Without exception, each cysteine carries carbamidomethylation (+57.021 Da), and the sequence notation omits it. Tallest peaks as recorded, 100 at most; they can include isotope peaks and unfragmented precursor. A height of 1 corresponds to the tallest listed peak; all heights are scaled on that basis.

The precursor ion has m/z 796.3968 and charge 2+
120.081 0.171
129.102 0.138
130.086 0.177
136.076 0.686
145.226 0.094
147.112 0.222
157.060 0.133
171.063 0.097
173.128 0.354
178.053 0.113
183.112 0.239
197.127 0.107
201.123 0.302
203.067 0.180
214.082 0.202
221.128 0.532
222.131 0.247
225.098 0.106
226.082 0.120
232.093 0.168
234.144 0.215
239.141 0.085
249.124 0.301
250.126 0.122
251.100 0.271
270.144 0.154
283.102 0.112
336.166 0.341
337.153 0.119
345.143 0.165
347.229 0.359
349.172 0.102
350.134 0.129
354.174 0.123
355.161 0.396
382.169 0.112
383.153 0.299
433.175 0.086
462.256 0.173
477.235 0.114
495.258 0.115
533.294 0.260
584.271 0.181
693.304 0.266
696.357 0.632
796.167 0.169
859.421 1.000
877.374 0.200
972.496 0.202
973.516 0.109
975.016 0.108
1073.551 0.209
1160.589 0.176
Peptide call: ISSGSSTIYYADTVK - 99%
Modifications: none; Formula: C70H110N16O26; Precursor mass error: +0.8 ppm; Intensity explained: 49%; Residues the ladder does not order: I1-S2, S3-S5, T13-V14
Ions assigned:
y1-H2O 129.102
y1-NH3 130.086
immonium Y 136.076
y1 147.112
a2 173.128
b2-H2O 183.112
b2 201.123
internal SSG-H2O 214.082
internal SSG 232.093
b3-H2O 270.144
y3 347.229
internal YAD 350.134
y4 462.256
y5 533.294
y6 696.357
y7 859.421
y8 972.496
y9 1073.551
y10 1160.589

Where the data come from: Organism(s): Mus musculus. Experimental condition: strain: C57BL/6J; material: testis; time: 8 weeks of age; extract: calmodulin immunoprecipitation eluate. Digestion: trypsin. The instrument in this experiment was Q Exactive HF. Peaks come from MaxQuant's processed lists, in which most multiply charged fragments are given as 1+.